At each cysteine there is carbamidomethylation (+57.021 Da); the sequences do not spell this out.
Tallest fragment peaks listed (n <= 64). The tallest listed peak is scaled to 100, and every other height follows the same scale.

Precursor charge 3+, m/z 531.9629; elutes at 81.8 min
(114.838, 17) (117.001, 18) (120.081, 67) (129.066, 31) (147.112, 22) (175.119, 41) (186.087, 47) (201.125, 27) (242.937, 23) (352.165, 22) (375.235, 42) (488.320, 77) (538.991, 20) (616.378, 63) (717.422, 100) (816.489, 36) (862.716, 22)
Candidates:
* GAGQFFGLVTQLTVR [confident, 99%]
Mods: none
Chemical formula: C73H116N20O20
Theoretical neutral mass: 1592.8675 Da
Intensity explained: 82%
From protein: FAD-binding PCMH-type domain-containing protein (ASPBRDRAFT_46593, A0A1L9U9V7)
Protein positions: 193-207
Neutral mass: 1592.867 Da
Order taken from the database: G1-A2, Q4-L8, T13-V14
Fragment annotation:
* 175.119 = y1
* 375.235 = y3
* 488.320 = y4
* 616.378 = y5
* 717.422 = y6
* 816.489 = y7
* 129.066 = b2
* 186.087 = b3
* 201.125 = int. VT
* 352.165 = int. FFG
* 120.081 = imm. F

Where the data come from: Organism: Aspergillus brasiliensis CBS 101740. Proteins briefly migrated in SDS-PAGE, excised as a single band, cysteines alkylated, trypsin digested; label-free LC-MS/MS on a Q Exactive HF. The sample: strain: CBS 101740; material: conidia; treatment: pulsed light; dose: 1.24 J/cm2. The proteins underwent trypsin digestion. The instrument in this experiment was Q Exactive HF.